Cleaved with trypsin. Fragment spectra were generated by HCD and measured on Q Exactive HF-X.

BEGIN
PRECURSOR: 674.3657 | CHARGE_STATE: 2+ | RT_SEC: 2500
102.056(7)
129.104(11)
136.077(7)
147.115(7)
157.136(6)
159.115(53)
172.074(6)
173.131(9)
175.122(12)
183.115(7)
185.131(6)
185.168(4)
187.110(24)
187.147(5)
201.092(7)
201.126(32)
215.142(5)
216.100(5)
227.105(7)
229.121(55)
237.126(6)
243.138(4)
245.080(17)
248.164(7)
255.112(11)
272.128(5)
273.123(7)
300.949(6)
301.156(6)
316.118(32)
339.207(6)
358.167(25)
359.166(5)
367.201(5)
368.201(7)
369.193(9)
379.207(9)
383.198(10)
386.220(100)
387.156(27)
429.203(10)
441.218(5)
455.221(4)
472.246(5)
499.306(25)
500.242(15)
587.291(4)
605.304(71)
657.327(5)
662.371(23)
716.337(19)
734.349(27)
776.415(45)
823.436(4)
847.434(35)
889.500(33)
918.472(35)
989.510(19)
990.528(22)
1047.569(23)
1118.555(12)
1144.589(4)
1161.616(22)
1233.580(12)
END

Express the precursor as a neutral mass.
Neutral mass = 2 × (m/z − 1.00728) = 1346.717 Da.

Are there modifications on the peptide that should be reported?
No modifications to list.

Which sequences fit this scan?
SVNGTLNYIPNR - 99%

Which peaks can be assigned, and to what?
immonium Y 136.077; a2 159.115; internal NG 172.074; y1 175.122; b2 187.110; internal TL-CO 187.147; internal TL 215.142; internal NGT-H2O 255.112; internal NGT 273.123; b3 301.156; y3-NH3 369.193; y3 386.220; b5-H2O 441.218; y4 499.306; y5 662.371; y6 776.415; y7 889.500; y9 1047.569; y10-NH3 1144.589; y10 1161.616
Another precursor seems to contribute: IDEAAIEPEMTK (2+, m/z 673.84): y1 147.115; b2 229.121; y2 248.164; b3 358.167; y3 379.207; b4 429.203; b5 500.242; y5 605.304; y6 734.349; y7 847.434; y8 918.472; y9 989.510; y10 1118.555; y11 1233.580